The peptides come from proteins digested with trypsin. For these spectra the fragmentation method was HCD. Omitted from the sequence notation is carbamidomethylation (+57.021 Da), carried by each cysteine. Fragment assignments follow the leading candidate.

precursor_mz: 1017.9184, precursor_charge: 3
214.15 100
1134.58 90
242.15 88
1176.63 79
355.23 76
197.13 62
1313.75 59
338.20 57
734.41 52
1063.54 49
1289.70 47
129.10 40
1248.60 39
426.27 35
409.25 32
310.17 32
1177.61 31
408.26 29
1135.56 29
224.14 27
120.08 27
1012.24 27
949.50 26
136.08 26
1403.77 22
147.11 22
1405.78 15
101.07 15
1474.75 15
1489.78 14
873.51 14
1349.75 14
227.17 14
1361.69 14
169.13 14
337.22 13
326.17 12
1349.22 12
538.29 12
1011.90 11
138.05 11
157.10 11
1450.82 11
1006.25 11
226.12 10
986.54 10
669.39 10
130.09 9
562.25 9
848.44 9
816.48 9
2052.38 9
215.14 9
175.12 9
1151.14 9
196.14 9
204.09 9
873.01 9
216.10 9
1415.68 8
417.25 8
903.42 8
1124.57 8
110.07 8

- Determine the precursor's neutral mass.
  The value is 3050.733 Da, the product of (m/z − 1.00728) and 3.

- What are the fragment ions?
  y1 +K	147.11
y2 +Y	310.17
y3 +V	409.25
y4 +E	538.29
y6 +PV	734.41
y7 +N	848.44
y8 +T	949.50
y9 +N	1063.54
y10 +I	1176.63
y11 +I	1289.70
y23++	1313.75
y25++ +LA	1405.78
b2 +QL	242.15
b3 +L	355.23
b4 +A	426.27
y1-H2O	129.10
y1-NH3	130.09
b2-H2O	224.14
b3-H2O	337.22
b3-NH3	338.20
b4-H2O	408.26
b15-H2O++	816.48
b16-H2O++	873.01
b16-NH3++	873.51
b21-NH3++	1151.14
a1	101.07
a2	214.15
p-H2O+++	1011.90
p-NH3+++	1012.24
internal PV-CO	169.13
internal PV	197.13
internal NT	216.10
internal LL	227.17
internal PVE	326.17
imm. Y	136.08

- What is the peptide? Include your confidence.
  QLLAPVVKEIIDDKSLIINTNPVEVYK
Match confidence: 99%

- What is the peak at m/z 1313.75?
  That peak, m/z 1313.75, is y23++: the last 23 residues (PVVKEIIDDKSLIINTNPVEVYK), charge 2+.

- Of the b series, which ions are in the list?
  b2, b3 and b4.